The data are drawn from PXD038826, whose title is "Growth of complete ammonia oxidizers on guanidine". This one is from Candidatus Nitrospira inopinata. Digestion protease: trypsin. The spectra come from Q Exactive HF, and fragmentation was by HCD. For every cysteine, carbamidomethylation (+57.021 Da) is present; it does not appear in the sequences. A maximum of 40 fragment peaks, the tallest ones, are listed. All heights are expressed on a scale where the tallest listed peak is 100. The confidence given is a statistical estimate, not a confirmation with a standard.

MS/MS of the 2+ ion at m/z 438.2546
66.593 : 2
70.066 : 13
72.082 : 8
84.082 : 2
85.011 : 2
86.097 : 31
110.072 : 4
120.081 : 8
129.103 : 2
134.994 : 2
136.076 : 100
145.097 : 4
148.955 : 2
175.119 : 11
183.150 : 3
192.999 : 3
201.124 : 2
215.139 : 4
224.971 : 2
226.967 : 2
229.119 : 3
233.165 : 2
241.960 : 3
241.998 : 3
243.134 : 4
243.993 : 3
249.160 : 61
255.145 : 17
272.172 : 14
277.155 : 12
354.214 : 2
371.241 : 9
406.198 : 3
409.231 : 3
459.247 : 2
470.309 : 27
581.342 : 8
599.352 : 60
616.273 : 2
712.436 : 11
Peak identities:
175.119	y1
272.172	y2
371.241	y3
470.309	y4
599.352	y5
712.436	y6
277.155	b2
406.198	b3
255.145	y2-NH3
354.214	y3-NH3
581.342	y5-H2O
249.160	a2
201.124	int(EV-CO)
215.139	int(LE-CO)
229.119	int(EV)
243.134	int(LE)
70.066	Imm-P
72.082	Imm-V
86.097	Imm-L/I
136.076	Imm-Y
Rank 1: YLEVVPR (secure, 99%)
Modified residues: none
Theoretical neutral mass: 874.4913 Da
Error: +3.9 ppm
Cleavages seen: 6 of 6
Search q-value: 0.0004
From protein: CBS domain-containing protein (NITINOP_0591, A0A0S4KQX0)
Measured neutral mass: 874.495 Da